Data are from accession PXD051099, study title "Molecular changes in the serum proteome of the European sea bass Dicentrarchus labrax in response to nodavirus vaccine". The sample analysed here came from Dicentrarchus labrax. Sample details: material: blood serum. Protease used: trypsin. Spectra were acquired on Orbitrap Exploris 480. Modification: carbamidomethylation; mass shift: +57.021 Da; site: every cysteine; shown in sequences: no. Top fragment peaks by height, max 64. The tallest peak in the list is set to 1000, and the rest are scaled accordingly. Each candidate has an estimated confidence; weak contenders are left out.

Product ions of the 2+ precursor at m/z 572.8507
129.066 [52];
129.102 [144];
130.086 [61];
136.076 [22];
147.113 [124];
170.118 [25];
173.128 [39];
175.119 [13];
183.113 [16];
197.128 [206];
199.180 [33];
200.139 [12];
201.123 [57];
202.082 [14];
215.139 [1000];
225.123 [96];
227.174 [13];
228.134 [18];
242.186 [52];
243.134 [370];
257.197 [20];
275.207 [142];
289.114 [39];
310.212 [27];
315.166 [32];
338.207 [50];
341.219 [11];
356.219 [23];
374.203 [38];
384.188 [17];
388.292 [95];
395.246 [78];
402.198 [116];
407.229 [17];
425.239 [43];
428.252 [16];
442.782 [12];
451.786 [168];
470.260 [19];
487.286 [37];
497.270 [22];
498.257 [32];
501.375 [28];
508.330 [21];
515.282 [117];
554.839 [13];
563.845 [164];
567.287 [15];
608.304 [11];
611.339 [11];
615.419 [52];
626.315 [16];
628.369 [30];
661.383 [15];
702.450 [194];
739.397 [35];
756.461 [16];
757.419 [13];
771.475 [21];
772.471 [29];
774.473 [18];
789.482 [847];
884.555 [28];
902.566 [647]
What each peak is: 147.113: y1, 275.207: y2, 388.292: y3, 501.375: y4, 615.419: y5, 702.450: y6, 789.482: y7, 395.246: y7^2+, 902.566: y8, 451.786: y8^2+, 508.330: y9^2+, 243.134: b2, 356.219: b3, 129.102: y1-18, 130.086: y1-17, 257.197: y2-18, 771.475: y7-18, 884.555: y8-18, 442.782: y8-18^2+, 225.123: b2-18, 338.207: b3-18, 425.239: b4-18, 626.315: b6-18, 739.397: b7-18, 215.139: a2, 563.845: parent-18^2+, 173.128: internal IS-28, 183.113: internal IS-18, 199.180: internal II-28, 200.139: internal NI-28, 201.123: internal IS, 202.082: internal SN, 227.174: internal II, 228.134: internal NI, 242.186: internal LK, 289.114: internal SSN, 315.166: internal SNI, 341.219: internal NIL, 402.198: internal ISSN, 428.252: internal SNIL
Interpretation: EIISSNILKK (confidence 99%)
PTMs: none
Chemical formula: C51H93N13O16
Calculated monoisotopic mass: 1143.6863 Da
Precursor error: +0.5 ppm
Matched intensity: 86%
Bonds covered: 9 of 9
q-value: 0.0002
Source protein: Complement C3 (LOC127354389, A0A8C4HN87)
Species: Dicentrarchus labrax
Neutral mass: 1143.687 Da